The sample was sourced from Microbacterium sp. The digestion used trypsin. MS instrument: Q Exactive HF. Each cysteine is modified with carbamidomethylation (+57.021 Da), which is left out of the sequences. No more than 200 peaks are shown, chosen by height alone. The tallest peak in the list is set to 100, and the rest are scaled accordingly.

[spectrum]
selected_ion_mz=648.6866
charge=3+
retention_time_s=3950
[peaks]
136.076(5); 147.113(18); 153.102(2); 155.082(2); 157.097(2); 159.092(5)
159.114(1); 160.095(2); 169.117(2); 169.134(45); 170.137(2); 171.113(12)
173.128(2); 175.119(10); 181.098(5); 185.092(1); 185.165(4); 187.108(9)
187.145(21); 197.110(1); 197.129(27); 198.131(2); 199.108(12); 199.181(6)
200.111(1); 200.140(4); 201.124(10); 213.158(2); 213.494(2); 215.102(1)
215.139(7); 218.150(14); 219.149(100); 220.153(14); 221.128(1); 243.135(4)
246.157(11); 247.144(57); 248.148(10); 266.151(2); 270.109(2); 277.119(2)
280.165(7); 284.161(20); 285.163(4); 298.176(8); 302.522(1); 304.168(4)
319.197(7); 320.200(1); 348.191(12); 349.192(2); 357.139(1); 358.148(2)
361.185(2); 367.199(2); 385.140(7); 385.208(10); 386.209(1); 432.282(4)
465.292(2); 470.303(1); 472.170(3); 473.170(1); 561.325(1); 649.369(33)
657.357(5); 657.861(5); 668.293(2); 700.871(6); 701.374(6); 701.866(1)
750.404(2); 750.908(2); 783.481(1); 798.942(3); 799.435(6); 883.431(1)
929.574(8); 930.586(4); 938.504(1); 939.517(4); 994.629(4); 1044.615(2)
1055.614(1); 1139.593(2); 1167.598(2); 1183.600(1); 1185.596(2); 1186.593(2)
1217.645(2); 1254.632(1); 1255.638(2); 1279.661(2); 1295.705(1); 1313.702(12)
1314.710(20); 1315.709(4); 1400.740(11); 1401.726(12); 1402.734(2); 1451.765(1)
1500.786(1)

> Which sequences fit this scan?
FVTPVSPGDDIRVELTAK, near certain

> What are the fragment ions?
147.113 is y1, 218.150 is y2, 319.197 is y3, 432.282 is y4, 561.325 is y5, 929.574 is y8, 465.292 is y8 2+, 1044.615 is y9, 1313.702 is y12, 657.357 is y12 2+, 1400.740 is y13, 700.871 is y13 2+, 750.404 is y14 2+, 798.942 is y15 2+, 247.144 is b2, 348.191 is b3, 200.140 is y2-H2O, 201.124 is y2-NH3, 1295.705 is y12-H2O, 219.149 is a2, 155.082 is int PG, 157.097 is int SP-CO, 159.114 is int VS-CO, 169.134 is int PV-CO, 171.113 is int TP-CO, 181.098 is int TP-H2O, 185.092 is int SP, 187.108 is int VS, 187.145 is int LT-CO, 197.129 is int PV, 199.108 is int TP, 215.139 is int LT, 243.135 is int EL, 266.151 is int PVS-H2O, 270.109 is int PGD, 280.165 is int VTP-H2O, 284.161 is int PVS, 298.176 is int VTP, 357.139 is int SPGD, 385.208 is int TPVS, 170.137 is int PV-CO 13C, 198.131 is int PV 13C, 200.111 is int TP 13C, 220.153 is a2 13C, 248.148 is b2 13C, 285.163 is int PVS 13C, 320.200 is y3 13C, 349.192 is b3 13C, 386.209 is int TPVS 13C, 657.861 is y12 2+ 13C, 701.374 is y13 2+ 13C, 750.908 is y14 2+ 13C

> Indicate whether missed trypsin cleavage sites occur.
Yes: after R12 (1 in all).

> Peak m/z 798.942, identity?
You are looking at y15 2+ at m/z 798.942, which corresponds to the last 15 residues (PVSPGDDIRVELTAK), charge 2+.

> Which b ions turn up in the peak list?
b2 and b3.